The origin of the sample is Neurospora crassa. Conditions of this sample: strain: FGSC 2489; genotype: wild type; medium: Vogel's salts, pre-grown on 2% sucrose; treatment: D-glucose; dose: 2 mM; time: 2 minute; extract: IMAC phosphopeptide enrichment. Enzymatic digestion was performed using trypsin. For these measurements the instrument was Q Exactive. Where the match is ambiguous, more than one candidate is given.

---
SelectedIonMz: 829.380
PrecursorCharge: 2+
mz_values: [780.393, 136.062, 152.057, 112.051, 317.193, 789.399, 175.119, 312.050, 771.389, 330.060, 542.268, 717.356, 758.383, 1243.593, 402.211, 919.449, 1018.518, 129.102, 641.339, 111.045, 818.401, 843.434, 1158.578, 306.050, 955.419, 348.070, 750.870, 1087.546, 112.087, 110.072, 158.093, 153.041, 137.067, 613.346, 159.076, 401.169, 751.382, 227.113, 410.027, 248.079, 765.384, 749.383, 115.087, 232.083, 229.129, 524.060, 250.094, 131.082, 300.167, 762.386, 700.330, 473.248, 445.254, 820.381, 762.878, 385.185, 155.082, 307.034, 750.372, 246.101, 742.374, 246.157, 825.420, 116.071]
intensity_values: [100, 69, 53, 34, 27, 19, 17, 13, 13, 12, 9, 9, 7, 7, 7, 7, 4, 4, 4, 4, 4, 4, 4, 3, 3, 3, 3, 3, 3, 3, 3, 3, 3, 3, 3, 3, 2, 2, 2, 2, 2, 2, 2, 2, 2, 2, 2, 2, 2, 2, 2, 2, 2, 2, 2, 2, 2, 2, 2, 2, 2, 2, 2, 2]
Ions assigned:
* 780.393 = p-H3PO4^2+
* 317.193 = y3
* 175.119 = y1
* 542.268 = b6-H3PO4
* 717.356 = y7
* 1243.593 = b13-H3PO4
* 402.211 = b4
* 919.449 = y9
* 1018.518 = y10
* 641.339 = b7-H3PO4
* 818.401 = y8
* 843.434 = b9-H3PO4
* 1158.578 = y12-H3PO4
* 1087.546 = y11-H3PO4
* 112.087 = immonium R-NH3
* 158.093 = y1-NH3
* 159.076 = b2
* 401.169 = internal PTSD
* 229.129 = y2-NH3
* 131.082 = a2
* 300.167 = y3-NH3
* 700.330 = y7-NH3
* 473.248 = b5
* 445.254 = a5
* 820.381 = p-H2O^2+
* 385.185 = b4-NH3
* 246.157 = y2
Rank 1: SASRAS[Phospho]VTTPTSDAAR, 99%
Mods: phosphorylation on S6 | Monoisotopic mass: 1656.7468 Da | Share of listed intensity explained: 45% | Bonds covered: 10 of 15 | Source protein: ELK domain-containing protein (NCU04826, Q7S6K9)